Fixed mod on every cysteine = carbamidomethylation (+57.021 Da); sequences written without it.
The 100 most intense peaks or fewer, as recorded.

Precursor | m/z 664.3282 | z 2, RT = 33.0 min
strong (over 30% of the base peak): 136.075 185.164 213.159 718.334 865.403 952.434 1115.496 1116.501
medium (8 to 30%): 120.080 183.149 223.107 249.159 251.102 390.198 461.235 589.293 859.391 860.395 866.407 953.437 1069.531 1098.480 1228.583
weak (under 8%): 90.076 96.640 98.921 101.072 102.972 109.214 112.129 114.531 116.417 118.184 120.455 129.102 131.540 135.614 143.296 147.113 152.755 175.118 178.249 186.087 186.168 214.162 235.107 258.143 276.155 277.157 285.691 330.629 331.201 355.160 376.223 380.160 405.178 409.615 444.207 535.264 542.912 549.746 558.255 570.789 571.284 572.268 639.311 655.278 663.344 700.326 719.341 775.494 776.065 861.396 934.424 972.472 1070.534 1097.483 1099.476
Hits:
  VLYSFEQANEK - 99%
Modifications: none | Chemical formula: C60H90N14O20 | Bond coverage: 10 of 10 | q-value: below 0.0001 | Measured neutral mass: 1326.642 Da
Interpreted peaks: a2 = 185.164; y9 = 1115.496; y8 = 952.434; b2 = 213.159; Imm-Y = 136.075; y9 13C = 1116.501; y7 = 865.403; y6 = 718.334; y8 13C = 953.437; y4 = 461.235; y5 = 589.293; y3 = 390.198; y7 13C = 866.407; y10 = 1228.583; y9-NH3 = 1098.480; internal-YS-CO = 223.107; internal-YS = 251.102; Imm-F = 120.080; internal-LY-CO = 249.159; y5-NH3 = 572.268; y9-H2O = 1097.483; a2 13C = 186.168; y6 13C = 719.341; y6-H2O = 700.326; y1-H2O = 129.102; y2-H2O = 258.143; y2 = 276.155; y8-H2O = 934.424; y9-NH3 13C = 1099.476; y9++ = 558.255; internal-SF = 235.107; b3 = 376.223; y1 = 147.113; internal-FEQ = 405.178; y4-NH3 = 444.207; internal-LY = 277.157; y5-H2O = 571.284; b2 13C = 214.162; Imm-Q = 101.072
Another precursor seems to contribute: ANAPIGYTAYER (2+, m/z 663.33): y1 = 175.118; b2 = 186.087; y5 = 639.311; y7 = 859.391; y8 = 972.472; y9 = 1069.531

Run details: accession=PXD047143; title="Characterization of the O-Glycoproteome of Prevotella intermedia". The sample originates from Prevotella intermedia ATCC 25611 = DSM 20706. Proteolytic enzyme: trypsin. Spectra from Orbitrap Fusion Lumos.